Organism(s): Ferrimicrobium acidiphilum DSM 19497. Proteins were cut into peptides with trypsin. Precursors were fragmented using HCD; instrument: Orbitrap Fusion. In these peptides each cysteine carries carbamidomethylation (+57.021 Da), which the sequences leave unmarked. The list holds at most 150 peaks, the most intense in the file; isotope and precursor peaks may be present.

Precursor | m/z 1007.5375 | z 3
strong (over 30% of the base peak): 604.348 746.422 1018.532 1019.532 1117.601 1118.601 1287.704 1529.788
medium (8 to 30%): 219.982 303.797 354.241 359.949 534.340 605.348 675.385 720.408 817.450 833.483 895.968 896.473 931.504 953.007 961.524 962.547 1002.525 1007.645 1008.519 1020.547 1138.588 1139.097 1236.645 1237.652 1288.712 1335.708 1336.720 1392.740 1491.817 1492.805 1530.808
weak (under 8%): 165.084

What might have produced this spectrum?
VHLAIDALQSGMVGVNQGLVSNAAAPFGGVK (0.99)

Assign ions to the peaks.
1018.53 y11
604.35 y6
1117.60 y12
1019.53 y11 M+1
1287.70 y14
1118.60 y12 M+1
746.42 y8
1529.79 y16
1335.71 b13
675.39 y7
895.97 b18²⁺
1288.71 y14 M+1
931.50 y10
1236.65 b12
833.48 b8
1237.65 b12 M+1
1336.72 b13 M+1
605.35 y6 M+1
896.47 b18²⁺ M+1
1392.74 b14
534.34 b5
817.45 y9
720.41 b7
1491.82 b15